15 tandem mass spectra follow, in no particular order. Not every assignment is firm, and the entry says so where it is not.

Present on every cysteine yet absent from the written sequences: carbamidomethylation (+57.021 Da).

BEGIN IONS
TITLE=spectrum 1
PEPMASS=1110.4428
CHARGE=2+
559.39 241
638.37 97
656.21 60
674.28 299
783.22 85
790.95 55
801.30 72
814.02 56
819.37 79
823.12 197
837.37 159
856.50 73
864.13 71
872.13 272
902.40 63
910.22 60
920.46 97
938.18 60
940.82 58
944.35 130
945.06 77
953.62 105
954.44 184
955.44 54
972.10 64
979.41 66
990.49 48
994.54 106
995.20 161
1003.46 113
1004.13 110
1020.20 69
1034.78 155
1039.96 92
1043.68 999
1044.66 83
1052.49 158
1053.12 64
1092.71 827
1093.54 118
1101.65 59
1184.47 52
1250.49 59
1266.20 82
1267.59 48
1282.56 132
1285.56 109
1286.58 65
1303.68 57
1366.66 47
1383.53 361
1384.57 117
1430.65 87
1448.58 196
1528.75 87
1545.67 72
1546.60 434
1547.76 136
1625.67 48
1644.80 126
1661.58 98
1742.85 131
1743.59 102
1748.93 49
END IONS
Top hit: SESSSPVYTT(ph)M(ox)S(ph)LDGQNLK
Confidence: fairly high
Close rivals: none in contention
Molecular formula: C85H140N22O41P2S | Error: -1.4 ppm | Matched intensity: 43%
Fragment matches: 559.39 -> y5, 656.21 -> b7-H2O, 674.28 -> b7 or y6, 819.37 -> b8-H2O, 823.12 -> y14-H3PO4 2+ or y13 2+, 837.37 -> b8, 856.50 -> y8-H3PO4, 872.13 -> y14 2+, 920.46 -> b9-H2O, 953.62 -> y17-H3PO4 2+, 954.44 -> y8, 955.44 -> y8 isotope, 1003.46 -> y9-H3PO4, 1184.47 -> y10-H3PO4, 1282.56 -> y10, 1285.56 -> y11-H3PO4, 1286.58 -> y11-H3PO4 isotope, 1383.53 -> y11, 1384.57 -> y11 isotope, 1448.58 -> b13-H3PO4 or y12-H3PO4, 1546.60 -> y12, 1644.80 -> y14-H3PO4, 1661.58 -> b14, 1742.85 -> y14

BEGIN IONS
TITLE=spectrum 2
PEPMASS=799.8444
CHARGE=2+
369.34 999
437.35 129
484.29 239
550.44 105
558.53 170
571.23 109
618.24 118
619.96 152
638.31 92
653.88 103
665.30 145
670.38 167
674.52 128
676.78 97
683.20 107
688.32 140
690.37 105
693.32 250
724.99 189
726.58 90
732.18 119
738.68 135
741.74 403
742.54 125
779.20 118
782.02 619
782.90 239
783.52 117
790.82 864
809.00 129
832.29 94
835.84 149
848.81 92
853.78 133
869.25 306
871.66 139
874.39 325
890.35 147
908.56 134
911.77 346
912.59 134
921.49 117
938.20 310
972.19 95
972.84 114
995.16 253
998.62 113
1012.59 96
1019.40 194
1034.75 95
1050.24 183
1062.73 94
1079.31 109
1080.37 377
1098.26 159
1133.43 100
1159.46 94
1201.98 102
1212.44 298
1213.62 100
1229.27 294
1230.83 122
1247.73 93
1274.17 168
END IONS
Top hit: QPSASSS(ph)GFSVDPPR
Confidence: low
Close rivals: QPSASS(ph)SGFSVDPPR, very low; QPSAS(ph)SSGFSVDPPR, very low; QPS(ph)ASSSGFSVDPPR, very low
Fragment matches for the leading candidate: 369.34 -> y3, 484.29 -> y4, 670.38 -> y6, 782.02 -> b8, 782.90 -> b8 isotope, 790.82 -> precursor-H2O 2+, 874.39 -> y8, 1212.44 -> b12-H2O, 1213.62 -> b12-H2O isotope

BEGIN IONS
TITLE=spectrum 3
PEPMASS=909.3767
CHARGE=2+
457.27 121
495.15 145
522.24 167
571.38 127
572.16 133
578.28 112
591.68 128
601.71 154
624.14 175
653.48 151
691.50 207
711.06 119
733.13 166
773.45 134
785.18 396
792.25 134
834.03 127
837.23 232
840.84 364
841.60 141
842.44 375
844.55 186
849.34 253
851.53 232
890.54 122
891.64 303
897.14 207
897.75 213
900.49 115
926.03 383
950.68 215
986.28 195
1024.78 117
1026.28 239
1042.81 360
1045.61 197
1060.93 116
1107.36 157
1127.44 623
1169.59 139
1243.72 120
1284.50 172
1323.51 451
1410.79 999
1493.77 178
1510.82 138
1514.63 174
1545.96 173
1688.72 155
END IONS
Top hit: (pyro)-QQPASPVT(ph)PEVVSDADD
Confidence: low
Close rivals: (pyro)-QQPASPVTPEVVS(ph)DADD, very low
Fragment matches for the leading candidate: 495.15 -> b5, 522.24 -> y5, 691.50 -> b7, 849.34 -> y8, 900.49 -> precursor-H2O 2+, 1127.44 -> y10, 1169.59 -> a11, 1323.51 -> y12, 1410.79 -> y13, 1688.72 -> y16-H2O

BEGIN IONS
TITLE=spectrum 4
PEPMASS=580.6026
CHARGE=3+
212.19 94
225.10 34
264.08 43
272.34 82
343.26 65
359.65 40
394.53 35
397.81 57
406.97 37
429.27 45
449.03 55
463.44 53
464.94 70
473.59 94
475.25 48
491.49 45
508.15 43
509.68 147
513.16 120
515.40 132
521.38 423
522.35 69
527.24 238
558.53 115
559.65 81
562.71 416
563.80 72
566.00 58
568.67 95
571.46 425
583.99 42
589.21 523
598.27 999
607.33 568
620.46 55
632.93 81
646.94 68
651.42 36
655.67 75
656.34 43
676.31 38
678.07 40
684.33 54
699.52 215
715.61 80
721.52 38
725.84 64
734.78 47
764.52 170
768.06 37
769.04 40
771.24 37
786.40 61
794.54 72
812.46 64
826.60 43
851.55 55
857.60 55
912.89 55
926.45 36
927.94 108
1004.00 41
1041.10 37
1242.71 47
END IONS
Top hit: T(ph)SSSGGTAGAALTAPSAPR
Confidence: very low
Close rivals: TSSS(ph)GGTAGAALTAPSAPR, very low; TSS(ph)SGGTAGAALTAPSAPR, very low; TS(ph)SSGGTAGAALTAPSAPR, very low
Fragment matches for the leading candidate: 272.34 -> y2, 343.26 -> y3, 429.27 -> b10 2+, 521.38 -> b12 2+, 527.24 -> y5, 558.53 -> b14-H3PO4 2+, 562.71 -> b13-H2O 2+, 571.46 -> b13 2+, 598.27 -> y6, 607.33 -> b14 2+, 699.52 -> b16 2+ or y7, 786.40 -> b9, 812.46 -> y8

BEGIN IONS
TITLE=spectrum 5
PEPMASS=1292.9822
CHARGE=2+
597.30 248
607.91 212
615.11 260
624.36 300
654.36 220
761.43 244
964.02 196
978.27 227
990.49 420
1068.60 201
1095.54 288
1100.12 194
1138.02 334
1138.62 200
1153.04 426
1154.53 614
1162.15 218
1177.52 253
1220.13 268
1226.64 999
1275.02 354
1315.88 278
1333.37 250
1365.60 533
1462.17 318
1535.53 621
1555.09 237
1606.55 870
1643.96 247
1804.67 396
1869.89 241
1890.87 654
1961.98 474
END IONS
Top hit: S(ph)PSGGSAAGGGLAGLLGGY(ph)GSDEEDED
Confidence: medium
Close rivals: SPS(ph)GGSAAGGGLAGLLGGY(ph)GSDEEDED, very low; S(ph)PSGGSAAGGGLAGLLGGYGS(ph)DEEDED, very low
Fragment matches for the leading candidate: 597.30 -> b8-H3PO4, 624.36 -> b7, 654.36 -> b9-H3PO4, 1138.02 -> y9, 1333.37 -> b16, 1365.60 -> y12, 1535.53 -> y14, 1606.55 -> y15, 1890.87 -> y19, 1961.98 -> y20

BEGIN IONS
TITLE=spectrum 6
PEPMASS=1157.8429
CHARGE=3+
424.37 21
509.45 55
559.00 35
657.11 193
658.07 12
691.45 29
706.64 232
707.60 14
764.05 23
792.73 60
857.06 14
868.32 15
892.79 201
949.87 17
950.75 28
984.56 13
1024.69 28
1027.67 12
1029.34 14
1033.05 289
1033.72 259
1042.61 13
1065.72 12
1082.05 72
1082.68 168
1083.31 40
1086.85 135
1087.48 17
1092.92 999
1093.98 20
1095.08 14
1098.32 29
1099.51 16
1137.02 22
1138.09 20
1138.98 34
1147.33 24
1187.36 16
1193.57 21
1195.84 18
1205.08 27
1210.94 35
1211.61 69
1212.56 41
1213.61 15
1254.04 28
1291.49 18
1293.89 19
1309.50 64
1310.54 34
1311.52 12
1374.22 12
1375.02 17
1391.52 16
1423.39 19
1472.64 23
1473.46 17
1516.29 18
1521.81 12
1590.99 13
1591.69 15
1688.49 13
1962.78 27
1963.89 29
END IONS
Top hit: VPM(ox)SPVGS(ph)DDEVPS(ph)DAEGDVPVVGIRPSGGAFR
Confidence: fairly high
Close rivals: VPM(ox)S(ph)PVGSDDEVPS(ph)DAEGDVPVVGIRPSGGAFR, very low
Molecular formula: C141H225N39O57P2S | Error: -1.0 ppm | Matched intensity: 77%
Fragment matches for the leading candidate: 424.37 -> y8 2+, 509.45 -> y10 2+, 559.00 -> y11 2+, 657.11 -> y13 2+, 691.45 -> y7, 706.64 -> y14 2+, 764.05 -> y15 2+, 792.73 -> y16 2+, 892.79 -> y18 2+, 1024.69 -> y20-H2O 2+, 1033.05 -> y21-H3PO4 2+, 1033.72 -> y20 2+, 1082.05 -> y21 2+, 1086.85 -> y31-H2O 3+ or y31-NH3 3+, 1092.92 -> y31 3+, 1147.33 -> y23-H3PO4 2+, 1205.08 -> y24-H3PO4 2+, 1211.61 -> b12-H3PO4, 1212.56 -> b12-H3PO4 isotope, 1254.04 -> y24 2+, 1309.50 -> b12, 1310.54 -> b12 isotope, 1962.78 -> b19-H3PO4, 1963.89 -> b19-H3PO4 isotope

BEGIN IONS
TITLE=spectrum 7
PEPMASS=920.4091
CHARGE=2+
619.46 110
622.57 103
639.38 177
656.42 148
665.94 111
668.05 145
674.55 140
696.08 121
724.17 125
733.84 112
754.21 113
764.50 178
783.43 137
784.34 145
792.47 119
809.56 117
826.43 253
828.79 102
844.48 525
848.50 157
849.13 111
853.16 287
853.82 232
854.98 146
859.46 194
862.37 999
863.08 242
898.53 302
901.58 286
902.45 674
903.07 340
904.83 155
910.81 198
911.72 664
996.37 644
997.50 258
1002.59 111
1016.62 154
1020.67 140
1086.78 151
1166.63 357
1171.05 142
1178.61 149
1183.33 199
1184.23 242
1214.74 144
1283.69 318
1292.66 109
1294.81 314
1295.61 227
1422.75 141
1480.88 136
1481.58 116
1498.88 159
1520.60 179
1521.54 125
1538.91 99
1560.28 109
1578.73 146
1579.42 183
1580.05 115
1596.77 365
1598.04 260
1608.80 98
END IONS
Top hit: ASQSGDGAGLGPSSS(ph)SGLPK
Confidence: very low
Close rivals: ASQSGDGAGLGPS(ph)SSSGLPK, very low; ASQSGDGAGLGPSSSS(ph)GLPK, very low; ASQSGDGAGLGPSS(ph)SSGLPK, very low
Fragment matches for the leading candidate: 619.46 -> y13 2+, 656.42 -> b8-H2O or y15-H3PO4 2+, 674.55 -> b8, 826.43 -> b10-H2O, 844.48 -> b10, 898.53 -> y10-H3PO4, 901.58 -> b11, 911.72 -> precursor-H2O 2+, 996.37 -> y10, 997.50 -> y10 isotope, 1166.63 -> y12, 1294.81 -> y14, 1498.88 -> b18-H3PO4, 1578.73 -> b18-H2O, 1596.77 -> b18

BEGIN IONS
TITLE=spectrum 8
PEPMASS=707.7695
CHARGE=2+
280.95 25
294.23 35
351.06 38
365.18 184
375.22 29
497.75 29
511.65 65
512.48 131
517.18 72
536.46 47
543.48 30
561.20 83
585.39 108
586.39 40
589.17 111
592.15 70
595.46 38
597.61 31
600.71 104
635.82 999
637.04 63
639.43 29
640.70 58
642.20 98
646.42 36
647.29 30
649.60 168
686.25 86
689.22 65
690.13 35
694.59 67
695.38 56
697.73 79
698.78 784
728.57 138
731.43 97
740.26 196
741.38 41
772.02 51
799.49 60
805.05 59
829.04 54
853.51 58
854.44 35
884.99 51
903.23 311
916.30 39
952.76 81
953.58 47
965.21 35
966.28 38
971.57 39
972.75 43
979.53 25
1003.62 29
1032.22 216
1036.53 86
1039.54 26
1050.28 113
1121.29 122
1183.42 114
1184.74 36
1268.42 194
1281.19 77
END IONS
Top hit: (pyro)-QQS(ph)S(ph)IDTFAFK
Confidence: fairly high
Close rivals: none in contention
Molecular formula: C57H85N13O25P2 | Error: -0.7 ppm | Matched intensity: 32%
Fragment matches: 294.23 -> y2, 365.18 -> y3, 589.17 -> b5-H3PO4, 698.78 -> precursor-H2O 2+, 903.23 -> b7, 1032.22 -> b8-H2O, 1050.28 -> b8, 1121.29 -> b9, 1268.42 -> b10

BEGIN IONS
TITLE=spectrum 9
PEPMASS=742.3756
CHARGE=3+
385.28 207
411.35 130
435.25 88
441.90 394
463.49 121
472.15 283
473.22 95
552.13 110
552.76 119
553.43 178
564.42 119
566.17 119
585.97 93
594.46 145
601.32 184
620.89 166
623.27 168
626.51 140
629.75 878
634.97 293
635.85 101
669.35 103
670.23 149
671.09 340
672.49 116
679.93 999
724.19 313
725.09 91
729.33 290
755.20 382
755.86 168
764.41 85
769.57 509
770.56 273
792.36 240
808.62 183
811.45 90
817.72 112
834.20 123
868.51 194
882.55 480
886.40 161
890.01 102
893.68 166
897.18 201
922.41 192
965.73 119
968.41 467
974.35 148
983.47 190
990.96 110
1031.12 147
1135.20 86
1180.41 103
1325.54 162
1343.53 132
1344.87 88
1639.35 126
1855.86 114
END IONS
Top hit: (pyro)-QLAFS(ph)TVGTPDYIAPEVLLK
Confidence: medium
Close rivals: (pyro)-QLAFST(ph)VGTPDYIAPEVLLK, very low; (pyro)-QLAFSTVGT(ph)PDYIAPEVLLK, very low
Fragment matches for the leading candidate: 385.28 -> y7 2+ or b8-H3PO4 2+, 441.90 -> y8 2+, 472.15 -> y4, 473.22 -> y4 isotope, 601.32 -> y5, 623.27 -> b12-H3PO4 2+, 629.75 -> y11 2+, 671.09 -> y12-H2O 2+, 672.49 -> b12 2+, 679.93 -> y12 2+ or b13-H3PO4 2+, 755.20 -> b14-H2O 2+, 769.57 -> y7, 770.56 -> y7 isotope, 792.36 -> b7-H2O, 808.62 -> y15 2+, 868.51 -> b16-H2O 2+, 882.55 -> y8, 965.73 -> y17 2+, 968.41 -> b9, 983.47 -> b18 2+, 990.96 -> b19-H3PO4 2+, 1031.12 -> b19-H2O 2+, 1180.41 -> b11, 1325.54 -> b12-H2O, 1343.53 -> b12

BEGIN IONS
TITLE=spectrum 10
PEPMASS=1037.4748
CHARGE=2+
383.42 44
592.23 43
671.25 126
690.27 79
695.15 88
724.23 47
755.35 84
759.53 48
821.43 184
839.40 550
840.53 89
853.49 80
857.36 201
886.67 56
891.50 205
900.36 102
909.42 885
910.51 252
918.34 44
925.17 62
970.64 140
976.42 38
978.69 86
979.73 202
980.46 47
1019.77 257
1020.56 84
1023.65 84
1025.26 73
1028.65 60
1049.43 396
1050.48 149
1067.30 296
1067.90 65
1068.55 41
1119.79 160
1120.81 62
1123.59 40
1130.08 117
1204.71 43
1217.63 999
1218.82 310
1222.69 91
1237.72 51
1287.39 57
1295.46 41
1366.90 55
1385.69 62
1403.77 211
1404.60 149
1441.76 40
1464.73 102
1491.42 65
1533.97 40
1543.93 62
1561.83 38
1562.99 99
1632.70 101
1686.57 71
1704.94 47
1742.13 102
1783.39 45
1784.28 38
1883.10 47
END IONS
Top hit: DAALAAGTWPLPGYGSGS(ph)FR
Confidence: low
Close rivals: DAALAAGTWPLPGYGS(ph)GSFR, low
Fragment matches for the leading candidate: 592.23 -> y6-H3PO4, 671.25 -> b8, 690.27 -> y6, 755.35 -> y7-H3PO4, 839.40 -> b9-H2O, 840.53 -> b9-H2O isotope, 853.49 -> y7, 857.36 -> b9, 909.42 -> y9-H3PO4, 1028.65 -> precursor-H2O 2+, 1049.43 -> b11-H2O, 1050.48 -> b11-H2O isotope, 1067.30 -> b11, 1119.79 -> y11-H3PO4, 1120.81 -> y11-H3PO4 isotope, 1217.63 -> y11, 1218.82 -> y11 isotope, 1385.69 -> y12-H2O, 1403.77 -> y12, 1404.60 -> y12 isotope, 1441.76 -> b15, 1561.83 -> y14, 1632.70 -> y15, 1686.57 -> y16-NH3

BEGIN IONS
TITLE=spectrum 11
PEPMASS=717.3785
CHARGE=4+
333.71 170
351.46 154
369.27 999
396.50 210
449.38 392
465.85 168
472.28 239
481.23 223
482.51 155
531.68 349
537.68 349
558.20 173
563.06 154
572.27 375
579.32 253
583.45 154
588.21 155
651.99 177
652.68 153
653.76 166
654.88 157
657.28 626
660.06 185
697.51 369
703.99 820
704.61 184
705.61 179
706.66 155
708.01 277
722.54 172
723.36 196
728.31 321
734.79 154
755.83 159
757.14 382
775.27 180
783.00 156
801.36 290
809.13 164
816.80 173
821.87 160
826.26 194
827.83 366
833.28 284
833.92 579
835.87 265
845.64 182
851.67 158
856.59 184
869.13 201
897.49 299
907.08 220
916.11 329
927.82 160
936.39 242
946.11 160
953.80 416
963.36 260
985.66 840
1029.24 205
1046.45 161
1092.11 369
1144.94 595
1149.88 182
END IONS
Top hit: TTAVVPVAASPGPGLVTATSETLS(ph)PLPPR
Confidence: low
Close rivals: TTAVVPVAASPGPGLVTATSET(ph)LSPLPPR, very low; TTAVVPVAASPGPGLVT(ph)ATSETLSPLPPR, very low; TTAVVPVAASPGPGLVTATS(ph)ETLSPLPPR, very low
Fragment matches for the leading candidate: 369.27 -> y3, 472.28 -> b5, 579.32 -> y5, 660.06 -> b15 2+, 775.27 -> y14 2+, 897.49 -> b10, 953.80 -> b21 2+, 985.66 -> y19 2+, 1029.24 -> y20 2+, 1144.94 -> b24 2+, 1149.88 -> y23 2+

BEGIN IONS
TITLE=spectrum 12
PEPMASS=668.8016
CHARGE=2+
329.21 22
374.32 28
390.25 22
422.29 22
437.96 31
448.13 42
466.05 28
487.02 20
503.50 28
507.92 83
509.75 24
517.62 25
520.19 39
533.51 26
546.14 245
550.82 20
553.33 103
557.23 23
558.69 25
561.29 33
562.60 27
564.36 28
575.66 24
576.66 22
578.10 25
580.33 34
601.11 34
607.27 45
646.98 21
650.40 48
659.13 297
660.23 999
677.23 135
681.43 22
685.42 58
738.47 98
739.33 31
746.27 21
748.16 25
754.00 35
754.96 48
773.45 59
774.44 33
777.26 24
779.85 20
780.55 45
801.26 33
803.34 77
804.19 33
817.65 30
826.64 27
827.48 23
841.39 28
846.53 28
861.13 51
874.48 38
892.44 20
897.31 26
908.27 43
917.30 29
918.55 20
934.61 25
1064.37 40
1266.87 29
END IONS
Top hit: (pyro)-QLS(ph)ATLPM(ox)SPGR
Confidence: high
Close rivals: none in contention
Molecular formula: C53H90N15O21PS | Error: -0.6 ppm | Matched intensity: 25%
Fragment matches: 329.21 -> y3, 507.92 -> y10-H3PO4 2+, 546.14 -> b5-H2O, 659.13 -> b6-H2O, 677.23 -> b6, 773.45 -> y7, 874.48 -> y8, 1064.37 -> b11-H3PO4

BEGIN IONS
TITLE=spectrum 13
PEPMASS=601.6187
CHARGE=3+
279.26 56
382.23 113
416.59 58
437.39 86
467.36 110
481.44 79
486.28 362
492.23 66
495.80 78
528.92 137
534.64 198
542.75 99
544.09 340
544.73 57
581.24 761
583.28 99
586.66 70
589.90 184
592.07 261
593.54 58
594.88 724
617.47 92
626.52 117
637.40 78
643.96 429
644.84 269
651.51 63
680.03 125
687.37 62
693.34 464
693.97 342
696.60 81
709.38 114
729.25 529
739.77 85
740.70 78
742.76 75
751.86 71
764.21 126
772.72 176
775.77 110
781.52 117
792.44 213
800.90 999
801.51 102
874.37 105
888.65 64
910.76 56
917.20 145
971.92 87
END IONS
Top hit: TTGSAVAS(ph)PTTGYRPTR
Confidence: medium
Close rivals: TTGSAVASPTT(ph)GYRPTR, very low; TTGSAVASPTTGYRPT(ph)R, very low
Fragment matches for the leading candidate: 467.36 -> y8-H2O 2+, 486.28 -> y13 3+, 534.64 -> y15 3+, 594.88 -> y11-H3PO4 2+, 643.96 -> y11 2+, 680.03 -> y13-H3PO4 2+, 693.34 -> y12 2+, 729.25 -> y13 2+, 751.86 -> y15-H3PO4 2+, 772.72 -> y14 2+, 800.90 -> y15 2+

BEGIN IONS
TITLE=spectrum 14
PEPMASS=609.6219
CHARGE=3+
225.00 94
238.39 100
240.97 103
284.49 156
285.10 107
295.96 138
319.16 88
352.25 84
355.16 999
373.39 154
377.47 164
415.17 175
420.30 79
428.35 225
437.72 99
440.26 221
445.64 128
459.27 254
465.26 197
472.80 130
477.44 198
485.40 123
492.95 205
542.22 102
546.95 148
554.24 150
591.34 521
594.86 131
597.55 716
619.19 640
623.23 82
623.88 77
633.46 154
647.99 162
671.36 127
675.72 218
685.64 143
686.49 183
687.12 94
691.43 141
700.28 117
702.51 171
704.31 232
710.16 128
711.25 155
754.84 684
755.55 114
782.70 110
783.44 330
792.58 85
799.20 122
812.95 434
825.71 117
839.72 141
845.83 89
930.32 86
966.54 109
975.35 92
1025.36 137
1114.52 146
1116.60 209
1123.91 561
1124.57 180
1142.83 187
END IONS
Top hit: ALDGAS(ph)SLDDVLLGTGSR
Confidence: low
Close rivals: ALDGASS(ph)LDDVLLGTGSR, low
Fragment matches for the leading candidate: 295.96 -> y6 2+, 319.16 -> y3, 420.30 -> y4, 428.35 -> b5, 459.27 -> y9 2+ or y5-H2O, 477.44 -> y5, 619.19 -> b12 2+, 686.49 -> y7-NH3, 687.12 -> y14-H3PO4 2+, 700.28 -> y13 2+, 754.84 -> b15 2+, 783.44 -> b16 2+, 812.95 -> y16-H2O 2+, 1025.36 -> b10, 1124.57 -> b11

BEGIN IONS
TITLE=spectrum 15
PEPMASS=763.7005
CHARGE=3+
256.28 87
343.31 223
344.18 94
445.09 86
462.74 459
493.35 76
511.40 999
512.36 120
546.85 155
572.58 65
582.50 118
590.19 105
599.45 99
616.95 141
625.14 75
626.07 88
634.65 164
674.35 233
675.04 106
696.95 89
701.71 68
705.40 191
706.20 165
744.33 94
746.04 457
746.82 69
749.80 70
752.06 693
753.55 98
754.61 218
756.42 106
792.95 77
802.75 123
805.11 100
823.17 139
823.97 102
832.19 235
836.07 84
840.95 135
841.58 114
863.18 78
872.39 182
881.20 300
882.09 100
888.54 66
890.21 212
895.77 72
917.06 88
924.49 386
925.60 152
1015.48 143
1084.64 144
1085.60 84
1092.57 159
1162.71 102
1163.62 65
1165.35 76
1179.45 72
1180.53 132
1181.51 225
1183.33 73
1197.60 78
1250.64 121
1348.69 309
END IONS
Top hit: QELESLRS(ph)SSPAPASSAPAPAR
Confidence: very low
Close rivals: QELES(ph)LRSSSPAPASSAPAPAR, very low; QELESLRSS(ph)SPAPASSAPAPAR, very low; QELESLRSSS(ph)PAPASSAPAPAR, very low
Fragment matches for the leading candidate: 256.28 -> y5 2+, 343.31 -> y3, 462.74 -> y10 2+, 493.35 -> y5-H2O, 511.40 -> y5, 546.85 -> y12 2+, 582.50 -> y6, 674.35 -> b12-H2O 2+, 756.42 -> y8, 840.95 -> b17-H3PO4 2+, 881.20 -> b17-H2O 2+, 890.21 -> b17 2+, 895.77 -> y18 2+, 924.49 -> y10, 1092.57 -> y12, 1180.53 -> b10-NH3, 1197.60 -> b10

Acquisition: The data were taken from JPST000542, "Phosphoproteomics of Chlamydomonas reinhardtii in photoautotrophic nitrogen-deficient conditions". The study asks which phosphorylation events depend on the kinase TAR1 in Chlamydomonas reinhardtii under photoautotrophic nitrogen-deficient conditions with air containing 5% CO2. Wild type, the tar1-1 mutant and a third line (C1, probably a complemented line) were sampled at 0, 0.5 and 6 h, with four replicates each, for phosphoproteomics. Protein digestion was performed with trypsin. Instrument used: LTQ Orbitrap. The fragment scans are low resolution (about ±0.5 m/z).